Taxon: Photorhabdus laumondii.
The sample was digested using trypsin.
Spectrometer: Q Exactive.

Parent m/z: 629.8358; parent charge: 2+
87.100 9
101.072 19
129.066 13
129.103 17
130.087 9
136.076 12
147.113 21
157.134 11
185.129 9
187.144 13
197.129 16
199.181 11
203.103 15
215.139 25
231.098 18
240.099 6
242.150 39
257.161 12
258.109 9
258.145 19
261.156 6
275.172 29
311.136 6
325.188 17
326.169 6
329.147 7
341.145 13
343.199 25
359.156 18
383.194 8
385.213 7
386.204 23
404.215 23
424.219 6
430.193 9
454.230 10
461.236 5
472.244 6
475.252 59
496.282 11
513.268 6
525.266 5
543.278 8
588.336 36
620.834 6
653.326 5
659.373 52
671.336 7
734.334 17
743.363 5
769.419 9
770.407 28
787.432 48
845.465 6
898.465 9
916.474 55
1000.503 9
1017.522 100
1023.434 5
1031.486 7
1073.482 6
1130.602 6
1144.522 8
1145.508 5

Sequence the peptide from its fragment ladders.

With a charge of 2+, the precursor at m/z 629.8358 amounts to 1257.657 Da as a neutral molecule.

Here is the y series, read from the C-terminus and starting from water plus a proton (19.018):
y1 147.113: +128.095 = K
y2 275.172: +128.059 = Q
y3 404.215: +129.043 = E
y4 475.252: +71.037 = A
y5 588.336: +113.084 = L/I
y6 659.373: +71.037 = A
y7 787.432: +128.059 = Q
y8 916.474: +129.042 = E
y9 1017.522: +101.048 = T
y10 1130.602: +113.080 = L/I
From: last y ion; to: whole peptide (MH+); difference: 128.06 = maybe Q, or A + G; order not shown

With a proton (1.007) as the starting point, the b ladder from the N-terminus reads:
b ion 129.066: +128.059 = maybe Q, or A + G; order not shown
b ion 242.150: +113.084 = L/I
b ion 343.199: +101.049 = T
b ion 472.244: +129.045 = E
b ion 671.336: +199.092 = maybe A + Q; order not shown

Together the steps give <128.059>LTEQALAEQK, with each open stretch written as its mass. L is written for L/I.

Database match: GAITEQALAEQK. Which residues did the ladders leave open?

GA accounts for the 128.059 gap (calc. 128.059).
Whole peptide: calculated 1257.656 Da, measured 1257.657.

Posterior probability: 0.99
Fragment ions: y1 at 147.11, y2 at 275.17, y3 at 404.22, y4 at 475.25, y5 at 588.34, y6 at 659.37, y7 at 787.43, y8 at 916.47, y9 at 1017.52, y10 at 1130.60, b2 at 129.07, b3 at 242.15, b4 at 343.20, b5 at 472.24, b7 at 671.34, y1-H2O at 129.10, y1-NH3 at 130.09, y2-H2O at 257.16, y2-NH3 at 258.15, y3-H2O at 386.20, y7-H2O at 769.42, y7-NH3 at 770.41, y7-H2O^2 at 385.21, y8-H2O at 898.47, y9-NH3 at 1000.50, b4-H2O at 325.19, b5-H2O at 454.23, b7-H2O at 653.33, a2 at 101.07, prec-H2O^2 at 620.83, internal AI-CO at 157.13, internal AI at 185.13, internal IT-CO at 187.14, internal IT-H2O at 197.13, internal TE-CO at 203.10, internal IT at 215.14, internal TE at 231.10, internal EQ-H2O at 240.10, internal EQ at 258.11, internal EQA-H2O at 311.14, internal EQA at 329.15, internal TEQ-H2O at 341.15, internal TEQ at 359.16, internal TEQA at 430.19